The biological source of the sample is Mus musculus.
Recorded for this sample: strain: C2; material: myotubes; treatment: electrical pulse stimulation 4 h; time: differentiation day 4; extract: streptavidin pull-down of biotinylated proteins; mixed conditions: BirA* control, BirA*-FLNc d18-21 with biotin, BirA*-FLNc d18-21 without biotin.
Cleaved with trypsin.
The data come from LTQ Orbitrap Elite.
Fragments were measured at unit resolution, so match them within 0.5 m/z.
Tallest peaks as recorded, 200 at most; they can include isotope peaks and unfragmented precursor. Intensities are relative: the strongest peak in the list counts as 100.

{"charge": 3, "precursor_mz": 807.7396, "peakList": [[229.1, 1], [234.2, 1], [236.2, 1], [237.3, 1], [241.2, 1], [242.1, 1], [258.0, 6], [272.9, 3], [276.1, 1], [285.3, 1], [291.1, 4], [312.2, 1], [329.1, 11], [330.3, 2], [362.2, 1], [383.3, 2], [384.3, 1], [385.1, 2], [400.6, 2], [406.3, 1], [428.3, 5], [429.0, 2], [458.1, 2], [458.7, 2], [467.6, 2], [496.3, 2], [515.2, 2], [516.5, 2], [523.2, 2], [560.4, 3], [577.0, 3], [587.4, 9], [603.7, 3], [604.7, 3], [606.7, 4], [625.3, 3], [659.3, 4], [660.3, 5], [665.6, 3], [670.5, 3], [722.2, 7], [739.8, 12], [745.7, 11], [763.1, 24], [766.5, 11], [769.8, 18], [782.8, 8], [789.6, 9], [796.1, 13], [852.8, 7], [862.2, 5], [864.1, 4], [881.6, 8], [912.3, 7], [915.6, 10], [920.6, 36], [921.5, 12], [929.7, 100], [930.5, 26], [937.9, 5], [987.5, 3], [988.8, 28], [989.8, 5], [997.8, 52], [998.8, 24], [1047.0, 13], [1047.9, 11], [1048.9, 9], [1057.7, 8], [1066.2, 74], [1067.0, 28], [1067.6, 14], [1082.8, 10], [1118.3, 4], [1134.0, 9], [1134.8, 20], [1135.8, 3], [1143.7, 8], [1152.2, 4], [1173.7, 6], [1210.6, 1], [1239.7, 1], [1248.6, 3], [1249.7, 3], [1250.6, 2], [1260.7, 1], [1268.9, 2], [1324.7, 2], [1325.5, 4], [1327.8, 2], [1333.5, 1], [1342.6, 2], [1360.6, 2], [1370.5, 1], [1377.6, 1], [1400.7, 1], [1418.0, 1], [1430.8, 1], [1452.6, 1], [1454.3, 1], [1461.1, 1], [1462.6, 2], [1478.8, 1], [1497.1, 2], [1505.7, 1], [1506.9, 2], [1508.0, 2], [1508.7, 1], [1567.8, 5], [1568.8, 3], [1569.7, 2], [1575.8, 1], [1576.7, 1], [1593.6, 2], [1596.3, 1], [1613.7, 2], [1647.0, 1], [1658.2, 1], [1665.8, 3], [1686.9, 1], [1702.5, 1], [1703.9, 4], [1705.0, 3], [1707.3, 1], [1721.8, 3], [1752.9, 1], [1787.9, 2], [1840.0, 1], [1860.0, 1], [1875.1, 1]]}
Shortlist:
1. DAAAVK[Label:13C(6)15N(2)]PTENNEEESASK[Label:13C(6)15N(2)]QDK[Label:13C(6)15N(2)]K[Label:13C(6)15N(2)], probability 99%
Bond coverage: 12 of 21; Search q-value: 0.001; From protein: Eukaryotic translation initiation factor 5B (Eif5b, Q05D44); Residues: 77-98; Species: Mus musculus; Measured neutral mass: 2420.197 Da; Order taken from the database: P7-N11, S15-S17, K18-D20
Peak annotations:
y16^2: 929.7
b20^2: 1066.2
y17^2: 997.8
y16-18^2: 920.6
y17-18^2: 988.8
y21^3: 769.8
y18^2: 1047.0
b4: 329.1
y20^3 or b14-17^2: 745.7
y8: 915.6
y19^2: 1082.8
y10^2: 587.4
b21^2: 1134.0
y19^3: 722.2
y10: 1173.7
b3: 258.0
b5: 428.3
y20^2: 1118.3
y2: 291.1
b10-18: 987.5
y5: 670.5
b11^2: 560.4
b12: 1248.6
y17^3: 665.6